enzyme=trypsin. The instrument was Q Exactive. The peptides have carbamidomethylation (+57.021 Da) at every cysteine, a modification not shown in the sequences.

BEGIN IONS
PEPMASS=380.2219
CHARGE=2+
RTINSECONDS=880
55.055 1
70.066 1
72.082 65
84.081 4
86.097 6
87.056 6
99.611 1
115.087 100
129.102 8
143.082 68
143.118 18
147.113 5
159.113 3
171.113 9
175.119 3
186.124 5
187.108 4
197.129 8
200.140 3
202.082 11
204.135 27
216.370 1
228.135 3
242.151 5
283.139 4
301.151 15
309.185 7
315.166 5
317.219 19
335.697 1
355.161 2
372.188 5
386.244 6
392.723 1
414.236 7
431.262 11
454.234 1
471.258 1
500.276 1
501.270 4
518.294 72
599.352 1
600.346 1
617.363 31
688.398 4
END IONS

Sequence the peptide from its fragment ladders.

Neutral mass 758.429 Da (precursor m/z 380.2219, 2+).

y series from the C-terminal end, starting value H2O + H+ (19.018):
y1 147.113: +128.095 = K
y2 204.135: +57.022 = G
y3 317.219: +113.084 = L/I
y4 431.262: +114.043 = N
y5 518.294: +87.032 = S
y6 617.363: +99.069 = V
y7 688.398: +71.035 = A
From the end of the y ladder to the whole peptide (MH+): 71.04 = A

From a start of one proton (1.007), the b ions read from the N-terminal end:
b2 143.082: +142.075 = a gap consistent with A + A
b3 242.151: +99.069 = V

The assignment is AAVSNLGK, and calculation gives its mass as 758.429 Da. The ladders do not distinguish L from I.

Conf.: near certain
Identified fragments: 147.113 [y1], 204.135 [y2], 317.219 [y3], 431.262 [y4], 518.294 [y5], 617.363 [y6], 309.185 [y6(2+)], 688.398 [y7], 143.082 [b2], 242.151 [b3], 129.102 [y1-18], 186.124 [y2-18], 187.108 [y2-17], 414.236 [y4-17], 501.270 [y5-17], 599.352 [y6-18], 335.697 [y7-18(2+)], 115.087 [a2], 143.118 [internal AV-28], 171.113 [internal AV], 200.140 [internal NL-28], 202.082 [internal SN], 228.135 [internal NL], 283.139 [internal VSN-18], 301.151 [internal VSN], 315.166 [internal SNL], 372.188 [internal AVSN], 72.082 [imm(V)], 84.081 [imm(K-17)], 86.097 [imm(L/I)], 87.056 [imm(N)]